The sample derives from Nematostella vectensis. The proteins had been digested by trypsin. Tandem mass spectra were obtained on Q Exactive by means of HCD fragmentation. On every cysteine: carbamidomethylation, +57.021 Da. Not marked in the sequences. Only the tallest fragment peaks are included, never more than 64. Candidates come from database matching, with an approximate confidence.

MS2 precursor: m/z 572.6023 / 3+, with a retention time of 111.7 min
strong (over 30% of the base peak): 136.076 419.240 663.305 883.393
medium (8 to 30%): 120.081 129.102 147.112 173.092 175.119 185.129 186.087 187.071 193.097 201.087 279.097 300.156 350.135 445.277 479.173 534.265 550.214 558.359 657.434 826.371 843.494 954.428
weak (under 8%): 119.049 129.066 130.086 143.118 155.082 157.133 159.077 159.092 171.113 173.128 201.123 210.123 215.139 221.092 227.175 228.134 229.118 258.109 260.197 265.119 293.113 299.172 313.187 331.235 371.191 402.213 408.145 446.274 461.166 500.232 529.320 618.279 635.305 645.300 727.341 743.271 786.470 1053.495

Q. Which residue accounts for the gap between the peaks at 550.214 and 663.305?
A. The peaks are 113.091 apart, matching leucine or isoleucine (L/I) with residue mass 113.084.

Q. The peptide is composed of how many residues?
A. It contains 15 residues.

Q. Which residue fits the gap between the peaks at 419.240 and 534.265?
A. Subtraction gives 115.025, which matches the residue mass of aspartate (D) (115.027).

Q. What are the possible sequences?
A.
* AEYDALVAGYEDPFR, probability 99%

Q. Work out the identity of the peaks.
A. 419.240 [y(3)], 136.076 [imm(Y)], 663.305 [b(6)], 883.393 [y(7)], 954.428 [y(8)], 534.265 [y(4)], 175.119 [y(1)], 120.081 [imm(F)], 173.092 [a(2)], 193.097 [int GY-CO], 201.087 [b(2)], 350.135 [int YDA], 279.097 [int YD], 300.156 [int DAL], 187.071 [int DA], 826.371 [y(6)], 550.214 [b(5)], 185.129 [int AL], 479.173 [b(4)], 402.213 [y(3)-NH3], 1053.495 [b(10)], 143.118 [int VA-CO], 210.123 [y(3)++], 171.113 [int VA], 461.166 [b(4)-H2O], 157.133 [int AL-CO], 635.305 [a(6)], 265.119 [int EY-CO], 221.092 [int GY], 293.113 [int EY], 159.077 [int DA-CO], 129.066 [int AG], 228.134 [int VAG]